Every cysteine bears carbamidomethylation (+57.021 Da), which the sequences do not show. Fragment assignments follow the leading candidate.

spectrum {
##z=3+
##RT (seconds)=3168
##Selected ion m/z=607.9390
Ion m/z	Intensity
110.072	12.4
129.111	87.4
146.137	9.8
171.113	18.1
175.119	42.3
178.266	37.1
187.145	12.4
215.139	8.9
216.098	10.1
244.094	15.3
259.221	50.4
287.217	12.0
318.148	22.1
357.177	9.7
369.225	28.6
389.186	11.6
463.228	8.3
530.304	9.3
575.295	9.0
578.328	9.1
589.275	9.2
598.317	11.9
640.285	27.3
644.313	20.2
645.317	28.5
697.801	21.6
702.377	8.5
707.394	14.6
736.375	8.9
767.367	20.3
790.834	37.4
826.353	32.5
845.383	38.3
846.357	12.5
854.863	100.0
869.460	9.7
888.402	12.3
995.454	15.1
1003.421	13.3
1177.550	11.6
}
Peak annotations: 175.119 [y1+ +R]; 736.375 [y5+]; 640.285 [y10++]; 697.801 [y11++ +D]; 790.834 [y13++ +GE]; 826.353 [y14++ +A]; 854.863 [y15++ +G]; 171.113 [b2+ +IG]; 846.357 [y15-NH3++]
Shortlist:
- IGAGEDAENNDEFERR (90%)
Mods: none
Elemental formula: C73H112N24O31
Monoisotopic mass: 1820.7925 Da
Precursor error: +1.4 ppm
Share of listed intensity explained: 34%
Cleavages seen: 7 of 15
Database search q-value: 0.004
Precursor neutral mass: 1820.795 Da
Specificity: one end was not made by the enzyme
Residues the ladder does not order: G4-E5, A7-D11, E12-R15

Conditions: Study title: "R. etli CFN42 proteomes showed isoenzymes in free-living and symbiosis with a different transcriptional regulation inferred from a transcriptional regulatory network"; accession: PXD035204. Sample: Rhizobium etli CFN 42. Comparative proteomics of Rhizobium etli CFN42 grown free-living for 6 h in ammonium-succinate minimal medium versus bacteroids isolated from Phaseolus vulgaris nodules at 18 days post-inoculation. Protein profiles were used to identify condition-specific isoenzymes and to infer transcriptional regulatory networks for each state. The sample: strain: CFN42; material: free-living cells; setting: free-living culture; time: 6 h growth; medium: minimal medium with ammonium chloride and succinate. Digestion enzyme: trypsin. MS2 spectra: HCD, acquired on LTQ.